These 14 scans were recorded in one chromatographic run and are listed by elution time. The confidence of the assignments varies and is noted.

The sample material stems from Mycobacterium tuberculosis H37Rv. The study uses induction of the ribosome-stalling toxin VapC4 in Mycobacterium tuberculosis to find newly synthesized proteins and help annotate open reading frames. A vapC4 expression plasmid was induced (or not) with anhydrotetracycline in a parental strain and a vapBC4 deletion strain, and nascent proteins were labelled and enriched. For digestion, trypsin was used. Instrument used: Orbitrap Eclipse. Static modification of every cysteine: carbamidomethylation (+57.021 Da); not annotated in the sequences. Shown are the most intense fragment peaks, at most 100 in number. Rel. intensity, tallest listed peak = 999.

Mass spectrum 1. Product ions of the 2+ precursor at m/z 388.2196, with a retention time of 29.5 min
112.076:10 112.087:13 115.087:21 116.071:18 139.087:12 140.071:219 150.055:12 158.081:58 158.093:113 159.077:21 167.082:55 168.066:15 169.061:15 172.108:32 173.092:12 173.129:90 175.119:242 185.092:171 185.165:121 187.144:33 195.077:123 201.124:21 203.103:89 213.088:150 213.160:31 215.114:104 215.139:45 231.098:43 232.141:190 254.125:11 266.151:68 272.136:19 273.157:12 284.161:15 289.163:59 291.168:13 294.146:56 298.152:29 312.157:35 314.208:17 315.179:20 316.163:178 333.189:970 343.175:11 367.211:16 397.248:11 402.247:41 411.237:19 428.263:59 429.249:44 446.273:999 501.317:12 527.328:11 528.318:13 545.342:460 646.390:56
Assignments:
| m/z | ion |
|---|---|
| 175.12 | y_1+ |
| 232.14 | y_2+ |
| 333.19 | y_3+ |
| 446.27 | y_4+ |
| 545.34 | y_5+ |
| 646.39 | y_6+ |
| 231.10 | b_2+ |
| 158.09 | y_1-NH3+ |
| 215.11 | y_2-NH3+ |
| 315.18 | y_3-H2O+ |
| 316.16 | y_3-NH3+ |
| 428.26 | y_4-H2O+ |
| 429.25 | y_4-NH3+ |
| 527.33 | y_5-H2O+ |
| 528.32 | y_5-NH3+ |
| 213.09 | b_2-H2O+ |
| 312.16 | b_3-H2O+ |
| 203.10 | a_2+ |
| 159.08 | internal TG |
| 173.13 | internal TV-CO |
| 185.17 | internal VI-CO |
| 187.14 | internal IT-CO |
| 201.12 | internal TV |
| 213.16 | internal VI |
| 215.14 | internal IT |
| 314.21 | internal TVI |
| 112.09 | immonium R-NH3 |
Candidates, best first:
  ETVITGR [99%]
Chemical formula: C32H58N10O12
Calculated mass: 774.4236 Da
Mass error: +1.4 ppm
Bonds covered: 6 of 6
Taxon: Mycobacterium tuberculosis

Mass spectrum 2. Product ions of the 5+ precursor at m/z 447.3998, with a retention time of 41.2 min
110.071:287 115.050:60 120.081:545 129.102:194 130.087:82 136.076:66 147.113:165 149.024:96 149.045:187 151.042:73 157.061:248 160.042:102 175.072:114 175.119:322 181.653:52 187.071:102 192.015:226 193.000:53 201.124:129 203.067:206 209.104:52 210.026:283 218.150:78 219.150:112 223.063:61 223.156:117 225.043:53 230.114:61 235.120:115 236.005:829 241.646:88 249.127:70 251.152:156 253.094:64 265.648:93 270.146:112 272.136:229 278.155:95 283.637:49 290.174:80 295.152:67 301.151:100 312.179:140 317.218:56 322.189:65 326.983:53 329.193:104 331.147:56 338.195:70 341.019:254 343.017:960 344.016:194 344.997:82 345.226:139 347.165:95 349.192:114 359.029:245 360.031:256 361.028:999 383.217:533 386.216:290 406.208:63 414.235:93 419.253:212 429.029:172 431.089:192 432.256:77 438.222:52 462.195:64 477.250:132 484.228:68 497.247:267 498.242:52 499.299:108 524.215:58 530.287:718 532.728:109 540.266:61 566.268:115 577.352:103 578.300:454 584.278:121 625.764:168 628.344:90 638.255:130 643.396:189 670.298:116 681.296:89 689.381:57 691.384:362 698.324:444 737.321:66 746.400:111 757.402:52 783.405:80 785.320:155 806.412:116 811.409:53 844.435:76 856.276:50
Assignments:
| m/z | ion |
|---|---|
| 175.12 | y_1+ |
| 347.17 | y_3+ |
| 484.23 | y_4+ |
| 670.30 | y_6+ |
| 785.32 | y_7+ |
| 532.73 | y_10++ |
| 625.76 | y_12++ |
| 524.22 | b_5+ |
| 638.26 | b_6+ |
| 737.32 | b_7+ |
| 272.14 | y_2-H2O+ |
| 110.07 | immonium H |
| 120.08 | immonium F |
Candidates, best first:
  AAEHDNVFVGEAAHDGEHGDR [90%]
Chemical formula: C92H133N31O35
Calculated mass: 2231.9580 Da
Mass error: +2.0 ppm
Bonds covered: 10 of 20
Taxon: Mycobacterium tuberculosis
Probably mixed in: SDLTQAMK, 2+, precursor 447.22. Ions: y_1+ 147.11, b_2+ 203.07, y_2+ 278.16, y_3+ 349.19, y_4+ 477.25, y_5+ 578.30, y_6+ 691.38, y_7+ 806.41

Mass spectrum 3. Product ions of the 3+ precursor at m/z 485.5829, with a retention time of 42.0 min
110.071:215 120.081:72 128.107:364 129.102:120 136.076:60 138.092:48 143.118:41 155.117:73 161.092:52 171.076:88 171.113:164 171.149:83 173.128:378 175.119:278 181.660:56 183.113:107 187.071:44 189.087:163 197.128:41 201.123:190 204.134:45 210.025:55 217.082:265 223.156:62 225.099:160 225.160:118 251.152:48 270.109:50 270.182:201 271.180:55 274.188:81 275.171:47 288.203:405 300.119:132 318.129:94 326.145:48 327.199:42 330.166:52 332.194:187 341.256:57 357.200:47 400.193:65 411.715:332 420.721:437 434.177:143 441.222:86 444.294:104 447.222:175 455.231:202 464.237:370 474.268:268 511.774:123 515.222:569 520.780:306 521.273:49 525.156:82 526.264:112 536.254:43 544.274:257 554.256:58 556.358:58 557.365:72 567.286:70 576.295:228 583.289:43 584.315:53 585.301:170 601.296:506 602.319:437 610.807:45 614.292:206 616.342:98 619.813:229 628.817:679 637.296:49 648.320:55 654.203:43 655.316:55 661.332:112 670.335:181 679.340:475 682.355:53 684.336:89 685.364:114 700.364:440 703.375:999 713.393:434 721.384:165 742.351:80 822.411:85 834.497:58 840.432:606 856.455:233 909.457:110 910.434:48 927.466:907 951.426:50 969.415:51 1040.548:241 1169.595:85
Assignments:
| m/z | ion |
|---|---|
| 175.12 | y_1+ |
| 274.19 | y_2+ |
| 444.29 | y_4+ |
| 616.34 | y_6+ |
| 713.39 | y_7+ |
| 357.20 | y_7++ |
| 400.19 | b_4+ |
| 515.22 | b_5+ |
| 614.29 | b_6+ |
| 742.35 | b_7+ |
Candidates, best first:
  RAGDDVQPGDVAVR [90%]
Chemical formula: C59H99N21O22
Calculated mass: 1453.7274 Da
Mass error: -0.3 ppm
Bonds covered: 8 of 13
Taxon: Mycobacterium tuberculosis
Probably mixed in: VTSELSHTQGELR, 3+, precursor 486.25. Ions: b_2+ 201.12, y_2+ 288.20, y_4+ 474.27, y_6+ 703.38, y_7+ 840.43, y_8+ 927.47, y_9+ 1040.55, y_10+ 1169.60

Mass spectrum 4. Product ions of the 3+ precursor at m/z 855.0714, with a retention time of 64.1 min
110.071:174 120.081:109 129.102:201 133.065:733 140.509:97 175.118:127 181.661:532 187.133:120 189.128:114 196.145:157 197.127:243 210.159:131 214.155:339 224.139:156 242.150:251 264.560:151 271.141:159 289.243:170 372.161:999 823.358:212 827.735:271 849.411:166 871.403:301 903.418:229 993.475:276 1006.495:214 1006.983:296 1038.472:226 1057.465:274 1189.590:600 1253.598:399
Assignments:
| m/z | ion |
|---|---|
| 372.16 | y_6++ |
| 1057.47 | y_9+ |
| 1253.60 | y_11+ |
| 903.42 | y_17++ |
| 1038.47 | y_20++ |
| 242.15 | b_2+ |
| 129.10 | y_1-H2O+ |
| 993.48 | y_9-CH4SO+ |
| 1189.59 | y_11-CH4SO+ |
| 224.14 | b_2-H2O+ |
| 214.16 | a_2+ |
| 849.41 | precursor-NH3+++ |
| 271.14 | internal VGN |
| 110.07 | immonium H |
Candidates, best first:
  QLM[+15.9949]VGNVGVGSDHPVSVQSM[+15.9949]CTTK [90%]
Chemical formula: C104H175N31O38S3
Calculated mass: 2562.1876 Da
Mass error: +1.8 ppm
Bonds covered: 6 of 23
Taxon: Mycobacterium tuberculosis

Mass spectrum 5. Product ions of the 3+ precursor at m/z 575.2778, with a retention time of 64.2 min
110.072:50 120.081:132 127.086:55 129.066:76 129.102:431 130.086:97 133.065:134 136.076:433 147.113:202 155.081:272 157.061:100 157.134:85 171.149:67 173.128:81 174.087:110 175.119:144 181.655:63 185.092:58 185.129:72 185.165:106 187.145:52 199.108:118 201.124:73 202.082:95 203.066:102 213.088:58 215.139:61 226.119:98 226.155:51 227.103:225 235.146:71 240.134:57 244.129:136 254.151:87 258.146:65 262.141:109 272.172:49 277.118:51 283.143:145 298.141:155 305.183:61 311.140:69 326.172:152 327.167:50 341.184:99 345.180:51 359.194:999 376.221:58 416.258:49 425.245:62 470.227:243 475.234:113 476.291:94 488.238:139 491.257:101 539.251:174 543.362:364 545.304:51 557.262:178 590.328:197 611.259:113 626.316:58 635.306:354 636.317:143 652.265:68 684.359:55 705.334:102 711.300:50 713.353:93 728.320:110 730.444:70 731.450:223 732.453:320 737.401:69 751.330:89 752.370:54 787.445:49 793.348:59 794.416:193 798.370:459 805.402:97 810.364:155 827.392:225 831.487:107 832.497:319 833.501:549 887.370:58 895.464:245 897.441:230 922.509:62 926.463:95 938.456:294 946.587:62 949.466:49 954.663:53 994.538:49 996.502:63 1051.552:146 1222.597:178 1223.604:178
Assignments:
| m/z | ion |
|---|---|
| 147.11 | y_1+ |
| 262.14 | y_2+ |
| 359.19 | y_3+ |
| 488.24 | y_4+ |
| 635.31 | y_5+ |
| 798.37 | y_6+ |
| 897.44 | y_7+ |
| 996.50 | y_8+ |
| 1222.60 | y_10+ |
| 805.40 | y_14++ |
| 202.08 | b_2+ |
| 728.32 | b_7+ |
| 827.39 | b_8+ |
| 926.46 | b_9+ |
| 129.10 | y_1-H2O+ |
| 130.09 | y_1-NH3+ |
| 244.13 | y_2-H2O+ |
| 341.18 | y_3-H2O+ |
| 470.23 | y_4-H2O+ |
| 711.30 | b_7-NH3+ |
| 810.36 | b_8-NH3+ |
| 174.09 | a_2+ |
| 326.17 | internal PEV |
| 539.25 | internal VYFE |
| 120.08 | immonium F |
| 136.08 | immonium Y |
| 1223.60 | y_10+ iso1 |
Candidates, best first:
  NSGDKPEVVYFEPDK [99%]
Chemical formula: C77H114N18O27
Calculated mass: 1722.8101 Da
Mass error: +0.9 ppm
Bonds covered: 11 of 14
Taxon: Mycobacterium tuberculosis

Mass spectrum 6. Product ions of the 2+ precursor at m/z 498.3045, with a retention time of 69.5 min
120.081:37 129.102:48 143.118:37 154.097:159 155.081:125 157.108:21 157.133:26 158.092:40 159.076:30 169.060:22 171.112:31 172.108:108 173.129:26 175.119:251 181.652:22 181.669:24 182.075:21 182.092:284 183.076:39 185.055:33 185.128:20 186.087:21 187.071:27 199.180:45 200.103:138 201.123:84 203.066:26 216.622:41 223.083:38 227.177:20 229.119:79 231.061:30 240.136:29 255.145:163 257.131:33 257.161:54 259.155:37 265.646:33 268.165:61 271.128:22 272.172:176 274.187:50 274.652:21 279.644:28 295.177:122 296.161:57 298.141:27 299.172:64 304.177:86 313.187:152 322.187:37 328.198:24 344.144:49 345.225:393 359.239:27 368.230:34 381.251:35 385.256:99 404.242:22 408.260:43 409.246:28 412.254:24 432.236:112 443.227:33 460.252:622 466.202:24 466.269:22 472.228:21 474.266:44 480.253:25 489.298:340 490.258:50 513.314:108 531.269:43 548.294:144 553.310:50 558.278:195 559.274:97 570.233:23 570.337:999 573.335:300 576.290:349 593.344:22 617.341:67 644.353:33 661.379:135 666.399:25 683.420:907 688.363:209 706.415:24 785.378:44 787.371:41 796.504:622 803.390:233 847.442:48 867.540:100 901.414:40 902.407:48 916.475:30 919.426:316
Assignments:
| m/z | ion |
|---|---|
| 175.12 | y_1+ |
| 272.17 | y_2+ |
| 385.26 | y_3+ |
| 513.31 | y_4+ |
| 257.16 | y_4++ |
| 570.34 | y_5+ |
| 683.42 | y_6+ |
| 796.50 | y_7+ |
| 867.54 | y_8+ |
| 200.10 | b_2+ |
| 313.19 | b_3+ |
| 157.11 | y_1-H2O+ |
| 158.09 | y_1-NH3+ |
| 255.15 | y_2-NH3+ |
| 368.23 | y_3-NH3+ |
| 553.31 | y_5-NH3+ |
| 666.40 | y_6-NH3+ |
| 182.09 | b_2-H2O+ |
| 183.08 | b_2-NH3+ |
| 295.18 | b_3-H2O+ |
| 296.16 | b_3-NH3+ |
| 408.26 | b_4-H2O+ |
| 409.25 | b_4-NH3+ |
| 466.27 | b_5-NH3+ |
| 593.34 | b_6-H2O+ |
| 172.11 | a_2+ |
| 489.30 | precursor-H2O++ |
| 143.12 | internal LG-CO |
| 157.13 | internal AI-CO |
| 171.11 | internal LG |
| 185.13 | internal AI |
| 186.09 | internal GQ |
| 199.18 | internal IL-CO |
| 227.18 | internal IL |
| 299.17 | internal LGQ |
| 412.25 | internal ILGQ |
Candidates, best first:
  QAILGQLPR [99%]
Chemical formula: C44H78N14O12
Calculated mass: 994.5924 Da
Mass error: +2.1 ppm
Bonds covered: 8 of 8
Taxon: Mycobacterium tuberculosis
Probably mixed in: RFQGSLDDLDAVR, 3+, precursor 497.92. Ions: y_2+ 274.19, b_2+ 304.18, y_3+ 345.23, b_3+ 432.24, y_4+ 460.25, y_5+ 573.34, b_5+ 576.29, y_6+ 688.36, y_7+ 803.39, y_8+ 916.48, b_8+ 919.43

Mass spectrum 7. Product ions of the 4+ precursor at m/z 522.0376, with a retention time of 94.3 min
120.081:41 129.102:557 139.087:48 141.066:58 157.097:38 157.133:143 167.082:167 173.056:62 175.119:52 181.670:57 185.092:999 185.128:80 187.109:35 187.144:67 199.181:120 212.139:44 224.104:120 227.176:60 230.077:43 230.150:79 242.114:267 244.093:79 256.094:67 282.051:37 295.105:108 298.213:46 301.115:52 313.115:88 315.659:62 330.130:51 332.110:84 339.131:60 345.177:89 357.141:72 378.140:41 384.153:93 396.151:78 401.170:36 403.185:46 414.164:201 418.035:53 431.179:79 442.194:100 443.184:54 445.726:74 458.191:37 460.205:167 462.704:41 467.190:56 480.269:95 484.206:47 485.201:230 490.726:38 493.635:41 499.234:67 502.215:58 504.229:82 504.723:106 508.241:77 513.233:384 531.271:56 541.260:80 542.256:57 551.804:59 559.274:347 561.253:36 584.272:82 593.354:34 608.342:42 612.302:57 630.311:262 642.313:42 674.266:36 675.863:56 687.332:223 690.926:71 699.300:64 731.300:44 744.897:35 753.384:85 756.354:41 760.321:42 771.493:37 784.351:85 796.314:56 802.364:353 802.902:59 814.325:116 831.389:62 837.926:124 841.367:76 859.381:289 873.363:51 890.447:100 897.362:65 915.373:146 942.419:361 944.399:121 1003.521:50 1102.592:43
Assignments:
| m/z | ion |
|---|---|
| 175.12 | y_1+ |
| 480.27 | y_4+ |
| 593.35 | y_5+ |
| 753.38 | y_6+ |
| 890.45 | y_7+ |
| 445.73 | y_7++ |
| 1003.52 | y_8+ |
| 1102.59 | y_9+ |
| 551.80 | y_9++ |
| 608.34 | y_10++ |
| 744.90 | y_13++ |
| 837.93 | y_15++ |
| 227.18 | b_2+ |
| 298.21 | b_3+ |
| 199.18 | a_2+ |
Candidates, best first:
  LLALADSDAIVLHCLPAHR [90%]
Chemical formula: C92H153N27O26S
Calculated mass: 2084.1201 Da
Mass error: +0.6 ppm
Bonds covered: 12 of 18
Taxon: Mycobacterium tuberculosis

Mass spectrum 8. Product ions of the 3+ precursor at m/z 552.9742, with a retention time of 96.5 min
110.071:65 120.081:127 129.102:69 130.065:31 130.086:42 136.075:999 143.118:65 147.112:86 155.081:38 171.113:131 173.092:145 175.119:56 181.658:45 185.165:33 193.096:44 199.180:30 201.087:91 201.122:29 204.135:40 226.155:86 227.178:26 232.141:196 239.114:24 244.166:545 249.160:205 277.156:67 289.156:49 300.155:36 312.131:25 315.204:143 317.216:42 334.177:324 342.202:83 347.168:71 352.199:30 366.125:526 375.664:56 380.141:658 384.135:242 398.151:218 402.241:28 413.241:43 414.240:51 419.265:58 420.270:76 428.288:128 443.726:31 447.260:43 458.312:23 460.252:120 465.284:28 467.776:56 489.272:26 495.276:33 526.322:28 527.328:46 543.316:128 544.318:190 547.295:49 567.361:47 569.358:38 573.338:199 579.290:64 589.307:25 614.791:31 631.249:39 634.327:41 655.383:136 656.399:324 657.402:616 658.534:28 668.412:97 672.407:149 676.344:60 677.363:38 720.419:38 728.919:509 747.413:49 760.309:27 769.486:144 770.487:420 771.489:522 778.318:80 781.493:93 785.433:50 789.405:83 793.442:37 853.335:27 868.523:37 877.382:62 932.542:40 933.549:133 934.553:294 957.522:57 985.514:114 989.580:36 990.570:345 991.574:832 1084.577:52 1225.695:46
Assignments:
| m/z | ion |
|---|---|
| 175.12 | y_1+ |
| 232.14 | y_2+ |
| 347.17 | y_3+ |
| 460.25 | y_4+ |
| 573.34 | y_5+ |
| 672.41 | y_6+ |
| 868.52 | y_8+ |
| 569.36 | y_10++ |
| 655.38 | y_12++ |
| 728.92 | y_13++ |
| 793.44 | y_14++ |
| 201.09 | b_2+ |
| 443.73 | b_8++ |
| 985.51 | b_9+ |
| 1084.58 | b_10+ |
| 173.09 | a_2+ |
| 957.52 | a_9+ |
| 547.30 | precursor-NH3+++ |
| 120.08 | immonium F |
Candidates, best first:
  AEFGDRLPVVLLDGR [99%]
Chemical formula: C74H121N21O22
Calculated mass: 1655.8995 Da
Mass error: +0.8 ppm
Bonds covered: 12 of 14
Taxon: Mycobacterium tuberculosis
Probably mixed in: LGYLLDLAPK, 2+, precursor 551.83. Ions: y_1+ 147.11, b_2+ 171.11, y_2+ 244.17, y_3+ 315.20, b_3+ 334.18, y_4+ 428.29, b_4+ 447.26, y_5+ 543.32, y_6+ 656.40, y_7+ 769.49, y_8+ 932.54

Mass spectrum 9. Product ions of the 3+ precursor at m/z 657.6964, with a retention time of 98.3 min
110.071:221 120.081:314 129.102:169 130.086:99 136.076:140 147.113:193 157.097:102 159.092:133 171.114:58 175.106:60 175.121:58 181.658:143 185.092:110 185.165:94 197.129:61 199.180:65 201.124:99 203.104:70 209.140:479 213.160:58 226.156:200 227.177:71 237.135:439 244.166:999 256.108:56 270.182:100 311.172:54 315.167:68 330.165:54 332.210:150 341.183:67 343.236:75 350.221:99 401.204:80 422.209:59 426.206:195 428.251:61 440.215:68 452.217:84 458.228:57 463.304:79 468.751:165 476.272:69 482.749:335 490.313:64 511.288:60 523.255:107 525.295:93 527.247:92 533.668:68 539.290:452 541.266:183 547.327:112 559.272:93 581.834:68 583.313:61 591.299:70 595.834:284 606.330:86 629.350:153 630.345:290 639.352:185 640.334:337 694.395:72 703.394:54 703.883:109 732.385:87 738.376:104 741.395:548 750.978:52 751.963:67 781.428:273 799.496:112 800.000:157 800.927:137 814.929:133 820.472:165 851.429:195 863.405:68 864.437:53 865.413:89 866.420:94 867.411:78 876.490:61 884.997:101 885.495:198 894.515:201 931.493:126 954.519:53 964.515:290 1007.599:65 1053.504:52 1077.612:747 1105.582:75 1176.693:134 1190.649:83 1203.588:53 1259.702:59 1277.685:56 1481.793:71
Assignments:
| m/z | ion |
|---|---|
| 147.11 | y_1+ |
| 244.17 | y_2+ |
| 343.24 | y_3+ |
| 547.33 | y_5+ |
| 694.40 | y_6+ |
| 781.43 | y_7+ |
| 894.52 | y_8+ |
| 1007.60 | y_9+ |
| 820.47 | y_14++ |
| 885.00 | y_15++ |
| 203.10 | b_2+ |
| 426.21 | b_7++ |
| 482.75 | b_8++ |
| 539.29 | b_9++ |
| 1190.65 | b_10+ |
| 595.83 | b_10++ |
| 1277.69 | b_11+ |
| 639.35 | b_11++ |
| 1481.79 | b_13+ |
| 741.40 | b_13++ |
| 814.93 | b_14++ |
| 129.10 | y_1-H2O+ |
| 130.09 | y_1-NH3+ |
| 226.16 | y_2-H2O+ |
| 185.09 | b_2-H2O+ |
| 630.35 | b_11-H2O++ |
| 703.88 | b_12-H2O++ |
| 732.39 | b_13-H2O++ |
| 175.11 | a_2+ |
| 197.13 | internal VP |
| 199.18 | internal IL-CO |
| 201.12 | internal LS |
| 227.18 | internal IL |
| 110.07 | immonium H |
| 120.08 | immonium F |
| 885.50 | y_15++ iso1 |
Candidates, best first:
  TTEHRPEILLSFGFVPK [99%]
Chemical formula: C92H143N23O25
Calculated mass: 1970.0625 Da
Mass error: +2.4 ppm
Bonds covered: 12 of 16
Taxon: Mycobacterium tuberculosis
Probably mixed in: HVLIIFDDLTK, 2+, precursor 657.38. Ions: b_2+ 237.14, b_3+ 350.22, b_4+ 463.30, y_4+ 476.27, y_5+ 591.30, y_10+ 1176.69

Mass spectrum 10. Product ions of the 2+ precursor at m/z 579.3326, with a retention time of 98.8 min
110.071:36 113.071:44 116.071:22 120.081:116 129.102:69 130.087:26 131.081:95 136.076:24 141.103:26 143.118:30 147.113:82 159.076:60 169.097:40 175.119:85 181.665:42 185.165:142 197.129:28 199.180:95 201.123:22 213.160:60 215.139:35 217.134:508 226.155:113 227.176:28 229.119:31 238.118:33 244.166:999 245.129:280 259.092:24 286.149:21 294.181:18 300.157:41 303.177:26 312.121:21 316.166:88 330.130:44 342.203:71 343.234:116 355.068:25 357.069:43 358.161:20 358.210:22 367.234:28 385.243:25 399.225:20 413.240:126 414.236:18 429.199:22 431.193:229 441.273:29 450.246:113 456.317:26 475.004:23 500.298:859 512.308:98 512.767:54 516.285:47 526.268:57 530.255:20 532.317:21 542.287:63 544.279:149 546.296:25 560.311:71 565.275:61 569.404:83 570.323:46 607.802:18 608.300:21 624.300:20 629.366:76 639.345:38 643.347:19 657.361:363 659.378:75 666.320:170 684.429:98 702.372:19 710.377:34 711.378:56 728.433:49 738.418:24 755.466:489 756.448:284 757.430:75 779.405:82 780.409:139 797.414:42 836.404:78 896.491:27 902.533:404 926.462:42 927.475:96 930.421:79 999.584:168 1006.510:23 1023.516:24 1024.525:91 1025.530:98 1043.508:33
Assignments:
| m/z | ion |
|---|---|
| 147.11 | y_1+ |
| 244.17 | y_2+ |
| 343.23 | y_3+ |
| 456.32 | y_4+ |
| 569.40 | y_5+ |
| 684.43 | y_6+ |
| 755.47 | y_7+ |
| 902.53 | y_8+ |
| 999.58 | y_9+ |
| 500.30 | y_9++ |
| 159.08 | b_2+ |
| 129.10 | y_1-H2O+ |
| 130.09 | y_1-NH3+ |
| 226.16 | y_2-H2O+ |
| 238.12 | b_3-H2O+ |
| 797.41 | b_8-H2O+ |
| 896.49 | b_9-H2O+ |
| 131.08 | a_2+ |
| 570.32 | precursor-H2O++ |
| 300.16 | internal ADL |
| 316.17 | internal PFA |
| 413.24 | internal ADLL |
| 431.19 | internal PFAD |
| 441.27 | internal DLLV |
| 544.28 | internal PFADL |
| 657.36 | internal PFADLL |
| 120.08 | immonium F |
Candidates, best first:
  GTPFADLLVPK [99%]
Chemical formula: C55H88N12O15
Calculated mass: 1156.6492 Da
Mass error: +1.2 ppm
Bonds covered: 9 of 10
Taxon: Mycobacterium tuberculosis
Probably mixed in: LVEEAPAPFLTDFQR, 3+, precursor 578.30. Ions: y_1+ 175.12, b_2+ 213.16, y_2+ 303.18, b_3+ 342.20, y_3+ 450.25, y_4+ 565.28, y_5+ 666.32, b_7+ 710.38, y_6+ 779.41

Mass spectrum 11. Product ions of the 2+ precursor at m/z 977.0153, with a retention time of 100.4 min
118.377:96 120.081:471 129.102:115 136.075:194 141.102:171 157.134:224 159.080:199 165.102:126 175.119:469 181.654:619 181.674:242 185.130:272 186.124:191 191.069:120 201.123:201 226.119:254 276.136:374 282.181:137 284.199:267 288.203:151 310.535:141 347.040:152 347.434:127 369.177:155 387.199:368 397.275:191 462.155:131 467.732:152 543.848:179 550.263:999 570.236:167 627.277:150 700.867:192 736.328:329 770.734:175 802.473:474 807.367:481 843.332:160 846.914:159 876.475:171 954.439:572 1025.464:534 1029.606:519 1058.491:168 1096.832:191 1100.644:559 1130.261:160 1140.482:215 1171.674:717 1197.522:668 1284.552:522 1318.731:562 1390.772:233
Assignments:
| m/z | ion |
|---|---|
| 175.12 | y_1+ |
| 288.20 | y_2+ |
| 802.47 | y_7+ |
| 1029.61 | y_9+ |
| 1100.64 | y_10+ |
| 1171.67 | y_11+ |
| 1318.73 | y_12+ |
| 276.14 | b_2+ |
| 120.08 | immonium F |
Candidates, best first:
  FQSNSAFAANLSTINVLR [90%]
Chemical formula: C86H137N25O27
Calculated mass: 1952.0116 Da
Mass error: +2.3 ppm
Bonds covered: 8 of 17
Taxon: Mycobacterium tuberculosis

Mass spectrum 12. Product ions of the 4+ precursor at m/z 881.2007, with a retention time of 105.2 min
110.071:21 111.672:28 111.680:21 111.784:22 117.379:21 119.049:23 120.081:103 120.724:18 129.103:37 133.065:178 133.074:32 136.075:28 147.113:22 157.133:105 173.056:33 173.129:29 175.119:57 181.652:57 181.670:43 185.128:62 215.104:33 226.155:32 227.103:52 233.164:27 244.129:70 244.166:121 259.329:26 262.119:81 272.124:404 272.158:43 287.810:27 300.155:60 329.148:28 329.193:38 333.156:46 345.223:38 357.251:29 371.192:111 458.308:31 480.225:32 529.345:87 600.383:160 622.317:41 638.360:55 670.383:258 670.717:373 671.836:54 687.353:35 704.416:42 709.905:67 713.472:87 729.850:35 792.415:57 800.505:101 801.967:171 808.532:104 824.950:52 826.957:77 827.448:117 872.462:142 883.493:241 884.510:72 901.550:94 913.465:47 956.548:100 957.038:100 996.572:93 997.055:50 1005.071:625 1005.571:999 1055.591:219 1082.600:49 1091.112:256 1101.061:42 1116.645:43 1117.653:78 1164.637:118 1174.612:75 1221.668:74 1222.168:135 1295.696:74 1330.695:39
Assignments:
| m/z | ion |
|---|---|
| 147.11 | y_1+ |
| 244.17 | y_2+ |
| 357.25 | y_3+ |
| 808.53 | y_8+ |
| 956.55 | y_18++ |
| 1005.07 | y_19++ |
| 670.38 | y_19+++ |
| 1055.59 | y_20++ |
| 1091.11 | y_21++ |
| 1164.64 | y_22++ |
| 1221.67 | y_23++ |
| 173.06 | b_2+ |
| 272.12 | b_3+ |
| 371.19 | b_4+ |
| 129.10 | y_1-H2O+ |
| 226.16 | y_2-H2O+ |
| 1082.60 | y_21-NH3++ |
| 244.13 | a_3+ |
| 333.16 | internal AFN |
| 480.23 | internal AFNF |
| 110.07 | immonium H |
| 120.08 | immonium F |
| 670.72 | y_19+++ iso1 |
| 1005.57 | y_19++ iso1 |
| 1222.17 | y_23++ iso1 |
Candidates, best first:
  DGVVGDMTSAFNFATPPNSTRPNLSHPLLGALPK [90%]
Chemical formula: C156H245N43O48S
Calculated mass: 3520.7773 Da
Mass error: -1.0 ppm
Bonds covered: 13 of 33
Taxon: Mycobacterium tuberculosis

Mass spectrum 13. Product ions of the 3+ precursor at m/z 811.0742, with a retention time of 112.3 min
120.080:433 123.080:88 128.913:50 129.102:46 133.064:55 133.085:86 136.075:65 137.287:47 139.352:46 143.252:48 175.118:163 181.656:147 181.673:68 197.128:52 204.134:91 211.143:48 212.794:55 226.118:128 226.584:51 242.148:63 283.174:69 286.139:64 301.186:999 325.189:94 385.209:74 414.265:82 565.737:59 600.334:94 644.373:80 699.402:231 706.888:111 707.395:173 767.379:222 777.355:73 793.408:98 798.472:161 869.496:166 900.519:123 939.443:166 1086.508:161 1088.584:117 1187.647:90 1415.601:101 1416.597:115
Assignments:
| m/z | ion |
|---|---|
| 204.13 | y_2+ |
| 301.19 | y_3+ |
| 414.27 | y_4+ |
| 600.33 | y_6+ |
| 699.40 | y_7+ |
| 798.47 | y_8+ |
| 869.50 | y_9+ |
| 242.15 | b_3+ |
| 939.44 | b_10+ |
| 1086.51 | b_11+ |
| 129.10 | y_1-H2O+ |
| 283.17 | y_3-H2O+ |
| 211.14 | internal IP |
| 226.12 | internal GPA |
| 286.14 | internal VDA |
| 385.21 | internal AVVD |
| 120.08 | immonium F |
Candidates, best first:
  AGIELDDGPAFVDDFAVVDAIPGK [90%]
Chemical formula: C110H167N25O37
Calculated mass: 2430.1955 Da
Mass error: +2.2 ppm
Bonds covered: 10 of 23
Taxon: Mycobacterium tuberculosis

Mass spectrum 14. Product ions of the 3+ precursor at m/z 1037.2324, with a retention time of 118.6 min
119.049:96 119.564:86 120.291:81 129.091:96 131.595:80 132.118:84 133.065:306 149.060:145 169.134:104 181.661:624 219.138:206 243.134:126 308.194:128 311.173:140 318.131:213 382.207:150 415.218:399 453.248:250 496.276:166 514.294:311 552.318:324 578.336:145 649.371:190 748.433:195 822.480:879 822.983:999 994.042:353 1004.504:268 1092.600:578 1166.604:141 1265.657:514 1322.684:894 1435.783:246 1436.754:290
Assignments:
| m/z | ion |
|---|---|
| 1265.66 | y_13+ |
| 1322.68 | y_14+ |
| 1435.78 | y_15+ |
| 994.04 | y_22++ |
| 415.22 | b_4+ |
| 514.29 | b_5+ |
| 496.28 | b_5-H2O+ |
| 311.17 | internal PAAA |
| 382.21 | internal PAAAA |
| 453.25 | internal PAAAAA |
Candidates, best first:
  TALEVLGGWPVPAAAAAVIGPAGVLATHGDTAR [60%]
  something unlisted [40%]